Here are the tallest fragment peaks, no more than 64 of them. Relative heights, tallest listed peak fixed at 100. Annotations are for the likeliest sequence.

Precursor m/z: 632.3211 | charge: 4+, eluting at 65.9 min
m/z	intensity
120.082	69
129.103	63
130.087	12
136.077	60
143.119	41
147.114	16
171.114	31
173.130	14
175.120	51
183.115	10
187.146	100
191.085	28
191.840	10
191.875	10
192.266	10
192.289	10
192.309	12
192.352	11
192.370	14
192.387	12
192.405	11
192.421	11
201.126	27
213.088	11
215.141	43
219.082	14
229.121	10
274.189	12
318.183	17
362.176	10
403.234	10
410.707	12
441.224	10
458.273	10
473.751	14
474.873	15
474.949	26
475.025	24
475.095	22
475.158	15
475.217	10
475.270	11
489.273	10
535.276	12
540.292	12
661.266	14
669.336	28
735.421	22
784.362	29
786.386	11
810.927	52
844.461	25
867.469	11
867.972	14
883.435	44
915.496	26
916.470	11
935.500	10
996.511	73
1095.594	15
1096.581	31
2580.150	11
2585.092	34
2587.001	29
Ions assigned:
175.120: y1
441.224: y3
540.292: y4
669.336: y5
784.362: y6
883.435: y7
996.511: y8
1095.594: y9
810.927: y14^2+
867.469: y15^2+
215.141: b2
362.176: b3
187.146: a2
867.972: y15^2+ iso1
Peptide call: TLM[Oxidation]AGDSTLSTVTHVIVDEVHER
Conf.: 0.99
Alternative assignments: none found
Modifications: oxidation on M3 | Molecular formula: C106H176N30O39S | Calculated monoisotopic mass: 2525.2432 Da | Precursor error: +4.8 ppm | Explained intensity: 34% | Bonds covered: 12 of 22 | Species: Homo sapiens | Observed mass: 2525.255 Da

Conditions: Source species: Homo sapiens. Experimental condition: strain: HEK293T; material: cells; genotype: stable expression of C-terminal SFB-tagged SLX4IP; treatment: untreated; extract: tandem affinity purification (streptavidin and S-protein beads). The enzyme used for digestion was trypsin. Run on Q Exactive, fragmented with HCD.